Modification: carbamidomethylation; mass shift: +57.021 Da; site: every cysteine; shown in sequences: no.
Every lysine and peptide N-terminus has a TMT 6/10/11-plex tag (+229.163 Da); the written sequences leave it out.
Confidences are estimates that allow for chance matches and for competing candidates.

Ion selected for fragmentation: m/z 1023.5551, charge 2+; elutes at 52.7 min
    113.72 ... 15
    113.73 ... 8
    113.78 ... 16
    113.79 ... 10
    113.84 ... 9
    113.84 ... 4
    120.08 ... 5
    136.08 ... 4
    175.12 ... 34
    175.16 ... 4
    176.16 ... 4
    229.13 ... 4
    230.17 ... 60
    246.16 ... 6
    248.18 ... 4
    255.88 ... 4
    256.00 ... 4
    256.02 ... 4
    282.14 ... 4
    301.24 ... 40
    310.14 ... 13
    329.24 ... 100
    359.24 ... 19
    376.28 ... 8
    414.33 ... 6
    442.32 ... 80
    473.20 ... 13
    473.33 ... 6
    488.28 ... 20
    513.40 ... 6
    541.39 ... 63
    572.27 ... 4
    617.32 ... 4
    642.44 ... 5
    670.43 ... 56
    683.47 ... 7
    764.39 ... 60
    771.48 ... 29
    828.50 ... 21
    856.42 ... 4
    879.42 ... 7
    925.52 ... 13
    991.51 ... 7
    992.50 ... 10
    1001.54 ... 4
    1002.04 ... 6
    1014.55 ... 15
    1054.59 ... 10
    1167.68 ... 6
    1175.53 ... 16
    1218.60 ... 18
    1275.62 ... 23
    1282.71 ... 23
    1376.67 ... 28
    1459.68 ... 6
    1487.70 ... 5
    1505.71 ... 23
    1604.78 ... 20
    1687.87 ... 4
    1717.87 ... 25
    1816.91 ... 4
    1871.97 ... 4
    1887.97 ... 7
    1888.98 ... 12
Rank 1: VLVETGPEIDFEELAR (confident)
Mods: only the fixed ones; Formula: C89[13C]4H149N20[15N]O30; Theoretical neutral mass: 2045.0884 Da; Cleavages seen: 14 of 15; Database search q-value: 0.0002; Neutral mass: 2045.096 Da
Matched peaks: 120.08 [immonium F], 175.12 [y_1], 229.13 [y_2-NH3], 230.17 [intact tag], 246.16 [y_2], 301.24 [a_1], 329.24 [b_1], 359.24 [y_3], 414.33 [a_2], 442.32 [b_2], 488.28 [y_4], 513.40 [a_3], 541.39 [b_3], 617.32 [y_5], 642.44 [a_4], 670.43 [b_4], 764.39 [y_6], 771.48 [b_5], 828.50 [b_6], 879.42 [y_7], 992.50 [y_8], 1014.55 [p-H2O++], 1054.59 [b_8], 1167.68 [b_9], 1218.60 [y_10], 1275.62 [y_11], 1282.71 [b_10], 1376.67 [y_12], 1487.70 [y_13-H2O], 1505.71 [y_13], 1604.78 [y_14], 1687.87 [b_13], 1717.87 [y_15], 1871.97 [b_15]

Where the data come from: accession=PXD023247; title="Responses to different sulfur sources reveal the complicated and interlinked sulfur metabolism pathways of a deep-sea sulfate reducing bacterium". The origin of the sample is Oceanidesulfovibrio marinus. Experimental condition: run type: fraction series; strain: CS1; material: cells. Protease: trypsin. Mass spectrometer: Q Exactive Plus. Fragmentation method: HCD.